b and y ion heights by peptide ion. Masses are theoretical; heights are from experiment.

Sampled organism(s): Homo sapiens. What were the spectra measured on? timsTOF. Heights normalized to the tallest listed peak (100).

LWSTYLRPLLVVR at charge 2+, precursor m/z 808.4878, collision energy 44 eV
486.340 70 y4
488.250 100 b4
696.477 63 y6
852.578 46 y7
920.499 47 b7
1316.805 72 y11
1441.857 41 b12

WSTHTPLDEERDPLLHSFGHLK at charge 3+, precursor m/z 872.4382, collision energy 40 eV
512.225 12 b4
613.273 88 b5
688.378 84 y6
734.329 100 b12++
938.437 60 b8
1002.021 69 y17++

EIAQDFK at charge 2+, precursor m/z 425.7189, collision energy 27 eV
243.134 19 b2
294.181 36 y2
409.208 30 y3
537.267 19 y4
608.304 100 y5
704.325 29 b6
721.388 25 y6